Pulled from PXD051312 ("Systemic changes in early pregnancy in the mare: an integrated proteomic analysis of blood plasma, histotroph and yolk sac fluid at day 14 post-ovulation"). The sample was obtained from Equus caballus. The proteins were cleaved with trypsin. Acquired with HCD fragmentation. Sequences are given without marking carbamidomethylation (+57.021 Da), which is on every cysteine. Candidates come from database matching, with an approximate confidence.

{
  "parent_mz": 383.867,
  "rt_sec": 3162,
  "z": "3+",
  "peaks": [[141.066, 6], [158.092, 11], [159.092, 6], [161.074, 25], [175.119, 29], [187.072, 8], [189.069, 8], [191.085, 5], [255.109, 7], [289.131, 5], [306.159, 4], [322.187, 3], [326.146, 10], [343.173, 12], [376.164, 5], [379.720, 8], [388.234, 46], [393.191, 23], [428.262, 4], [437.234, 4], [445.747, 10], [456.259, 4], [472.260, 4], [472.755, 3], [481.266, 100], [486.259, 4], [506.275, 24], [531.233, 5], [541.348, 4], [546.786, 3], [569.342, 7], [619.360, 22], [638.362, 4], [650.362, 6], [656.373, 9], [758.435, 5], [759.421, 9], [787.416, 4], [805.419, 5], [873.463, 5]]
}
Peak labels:
158.092: y1-NH3
161.074: a2
175.119: y1
187.072: internal-AD
189.069: b2
289.131: y2-NH3
306.159: y2
343.173: internal-ADR
376.164: y3-NH3
379.720: y6-NH3++
388.234: y6++
393.191: y3
437.234: y7-NH3++
445.747: y7++
456.259: internal-ADRI
472.260: y8-H2O++
472.755: y8-NH3++
481.266: y8++
506.275: y4
531.233: b5
546.786: y9++
619.360: y5
758.435: y6-NH3
873.463: y7-NH3
Candidate: GMADRIISMR - confident
Formula: C46H84N16O14S2
Calculated monoisotopic mass: 1148.5794 Da
Share of listed intensity explained: 80%
Backbone bonds with an ion: 9 of 9
Measured neutral mass: 1148.579 Da
Order not shown by the fragments: none